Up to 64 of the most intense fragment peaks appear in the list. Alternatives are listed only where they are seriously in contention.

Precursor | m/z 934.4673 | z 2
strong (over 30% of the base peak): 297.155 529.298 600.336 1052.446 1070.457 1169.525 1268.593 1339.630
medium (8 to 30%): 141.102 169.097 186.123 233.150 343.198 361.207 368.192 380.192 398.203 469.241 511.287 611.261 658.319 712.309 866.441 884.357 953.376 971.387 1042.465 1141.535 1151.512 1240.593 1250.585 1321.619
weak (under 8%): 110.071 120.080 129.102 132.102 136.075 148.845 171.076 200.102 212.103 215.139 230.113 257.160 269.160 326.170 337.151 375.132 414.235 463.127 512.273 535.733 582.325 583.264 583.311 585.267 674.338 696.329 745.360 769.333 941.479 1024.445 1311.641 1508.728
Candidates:
* DAMGVHTGDSVVVAPAQTL [almost certain, 99%]
Chemical formula: C79H130N22O28S
Precursor error: +2.9 ppm
Intensity explained: 88%
Bonds covered: 13 of 18
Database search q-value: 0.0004
Source protein: Carbamoyl-phosphate synthase [ammonia], mitochondrial (CPS1, P31327)
Protein positions: 654-672
Protein's organism: Homo sapiens
Stretches of unproven order: D1-G4, V5-H6, P15-A16
Fragment matches:
132.102	y1
233.150	y2
361.207	y3
529.298	y5
600.336	y6
375.132	b4
611.261	b6
712.309	b7
769.333	b8
884.357	b9
971.387	b10
1070.457	b11
535.733	b11^2
1169.525	b12
585.267	b12^2
1268.593	b13
1339.630	b14
215.139	y2-H2O
343.198	y3-H2O
414.235	y4-H2O
511.287	y5-H2O
512.273	y5-NH3
582.325	y6-H2O
583.311	y6-NH3
953.376	b10-H2O
1052.446	b11-H2O
1151.512	b12-H2O
1250.585	b13-H2O
1321.619	b14-H2O
745.360	b16-H2O^2
583.264	a6
1042.465	a11
1141.535	a12
1240.593	a13
1311.641	a14
141.102	internal AP-CO
169.097	internal AP
200.102	internal AQ
212.103	internal QT-H2O
230.113	internal QT
297.155	internal PAQ
368.192	internal APAQ
398.203	internal PAQT
110.071	H immonium

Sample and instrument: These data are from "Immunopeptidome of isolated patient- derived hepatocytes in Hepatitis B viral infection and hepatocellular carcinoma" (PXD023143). Species sampled: Homo sapiens. Sample conditions: extract: HLA-I bound peptides (immunoprecipitation). The analysis was done without digesting the sample with a protease. Fragment spectra were generated by HCD and measured on Orbitrap Fusion Lumos.